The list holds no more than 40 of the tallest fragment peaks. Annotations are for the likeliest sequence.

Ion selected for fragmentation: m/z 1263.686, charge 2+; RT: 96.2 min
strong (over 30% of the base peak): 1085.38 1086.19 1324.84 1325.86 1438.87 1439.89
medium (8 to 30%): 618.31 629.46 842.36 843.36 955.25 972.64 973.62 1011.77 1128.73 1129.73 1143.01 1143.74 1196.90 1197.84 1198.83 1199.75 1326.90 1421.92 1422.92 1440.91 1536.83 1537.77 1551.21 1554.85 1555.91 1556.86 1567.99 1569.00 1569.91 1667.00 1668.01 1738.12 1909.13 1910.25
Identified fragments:
y(7)	629.46
y(10) +PFV	972.64
y(11) +R	1128.73
y(13) +PV	1324.84
y(14) +N	1438.87
y(15) +E	1567.99
y(16) +V	1667.00
y(17) +A	1738.12
y(19) +GN	1909.13
y(19) 2+	955.25
y(20) 2+ +L	1011.77
y(21) 2+ +F	1085.38
y(22) 2+ +D	1143.01
b(5)	618.31
b(14)	1554.85
y(14)-NH3	1421.92
b(8)-H2O	842.36
b(14)-H2O	1536.83
y(10) 13C	973.62
y(11) 13C	1129.73
y(13) 13C	1325.86
y(14) 13C	1439.89
b(14) 13C	1555.91
y(15) 13C	1569.00
y(16) 13C	1668.01
Putative peptide: EIDFLGNAVENPVRPFVAILGGAK (99%)
Chemical formula: C116H184N30O33
Cleavages seen: 12 of 23
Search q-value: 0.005
Neutral mass: 2525.357 Da
Residues the ladder does not order: E1-I2, G6-N7, P12-V13, P15-V17, A18-K24

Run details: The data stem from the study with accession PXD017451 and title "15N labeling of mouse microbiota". Recorded for this sample: organism: Mus musculus gut microbiota; material: stool; treatment: 15N-labelled diet; mixture: labelled sample plus unlabelled day 0 reference. Protein digestion was performed with trypsin. MS/MS on LTQ Orbitrap Elite, fragmentation by CID. Fragment masses are of low resolution, good to about 0.5 m/z.